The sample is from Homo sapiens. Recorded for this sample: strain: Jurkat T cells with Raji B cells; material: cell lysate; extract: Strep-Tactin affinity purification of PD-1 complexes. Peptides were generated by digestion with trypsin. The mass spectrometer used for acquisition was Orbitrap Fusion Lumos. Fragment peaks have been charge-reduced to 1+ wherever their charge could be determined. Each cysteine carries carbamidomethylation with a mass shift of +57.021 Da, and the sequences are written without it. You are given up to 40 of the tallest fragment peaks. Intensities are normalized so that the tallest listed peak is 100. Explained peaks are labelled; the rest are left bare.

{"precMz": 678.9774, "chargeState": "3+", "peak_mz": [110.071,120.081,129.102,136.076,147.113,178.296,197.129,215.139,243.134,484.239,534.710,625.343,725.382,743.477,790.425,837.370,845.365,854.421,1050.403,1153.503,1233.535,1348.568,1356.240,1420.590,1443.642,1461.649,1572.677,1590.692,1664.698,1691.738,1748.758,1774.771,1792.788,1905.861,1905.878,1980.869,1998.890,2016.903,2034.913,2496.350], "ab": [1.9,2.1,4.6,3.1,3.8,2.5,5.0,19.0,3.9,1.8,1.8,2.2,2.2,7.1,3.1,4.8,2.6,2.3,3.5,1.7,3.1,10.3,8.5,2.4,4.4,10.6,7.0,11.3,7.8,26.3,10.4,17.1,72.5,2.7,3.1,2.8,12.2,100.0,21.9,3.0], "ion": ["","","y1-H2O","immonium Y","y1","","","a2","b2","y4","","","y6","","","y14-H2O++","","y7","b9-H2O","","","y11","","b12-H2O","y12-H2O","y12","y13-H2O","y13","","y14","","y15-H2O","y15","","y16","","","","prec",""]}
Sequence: ELTTEIDNNIEQISSYK plus a calcium ion in place of two protons (+37.947 Da), site not determined [high]
Protein's organism: Homo sapiens
Precursor neutral mass: 2033.910 Da